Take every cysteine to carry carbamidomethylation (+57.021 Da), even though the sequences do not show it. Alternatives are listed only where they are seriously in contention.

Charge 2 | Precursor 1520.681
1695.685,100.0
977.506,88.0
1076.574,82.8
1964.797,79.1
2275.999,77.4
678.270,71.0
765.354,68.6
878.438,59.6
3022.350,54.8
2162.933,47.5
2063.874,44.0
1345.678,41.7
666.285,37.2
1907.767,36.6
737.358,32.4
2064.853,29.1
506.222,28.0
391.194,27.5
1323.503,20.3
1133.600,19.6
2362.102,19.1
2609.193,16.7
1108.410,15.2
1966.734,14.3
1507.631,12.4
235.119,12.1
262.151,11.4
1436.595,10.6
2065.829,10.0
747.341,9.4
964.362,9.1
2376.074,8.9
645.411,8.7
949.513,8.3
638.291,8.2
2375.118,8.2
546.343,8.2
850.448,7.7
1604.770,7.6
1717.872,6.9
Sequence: SQESPHVLVVGPDGMALGSAGSGGGDGDDESR
Conf.: 99%
Alternative assignments: none
Molecular formula: C122H194N38O51S | Calculated monoisotopic mass: 3039.3476 Da | Bond coverage: 17 of 31 | Source protein: Bacterial proteasome activator (SRIMR7_20035, A0ABY3Z2E5) | Residues: 9-40 | Taxon: Streptomyces rimosus | Precursor neutral mass: 3039.347 Da | Order not shown by the fragments: S1-S4, P5-H6, P12-D13, G14-M15, G18-A20, G21-S22, G23-D26, G27-D28, S31-R32
Interpreted peaks:
1695.685,y19+
977.506,b9+
1076.574,b10+
1964.797,y22+
2275.999,y25+
678.270,y6+
765.354,b7+
878.438,b8+
2162.933,y24+
2063.874,y23+
1345.678,b13+
666.285,b6+
1907.767,y21+
737.358,a7+
506.222,y4+
391.194,y3+
1323.503,y15+
1133.600,b11+
2609.193,y28+
1108.410,y12+
1507.631,y17+
235.119,internal-PH
262.151,y2+
1436.595,y16+
747.341,b7-H2O+
964.362,y10+
645.411,internal-PHVLVV
949.513,a9+
638.291,a6+
546.343,internal-PHVLV
850.448,a8+
1604.770,b16+
1717.872,b17+

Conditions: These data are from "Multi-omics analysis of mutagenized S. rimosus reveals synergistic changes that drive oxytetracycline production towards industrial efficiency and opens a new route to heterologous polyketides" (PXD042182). The sample is from Streptomyces rimosus subsp. rimosus. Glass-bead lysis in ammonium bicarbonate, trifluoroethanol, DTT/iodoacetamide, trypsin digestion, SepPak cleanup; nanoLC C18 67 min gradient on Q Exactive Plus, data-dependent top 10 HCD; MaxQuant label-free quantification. Experimental condition: material: cells. The protease used was trypsin. The peak lists were processed by MaxQuant, which moves fragments of known charge to their 1+ m/z.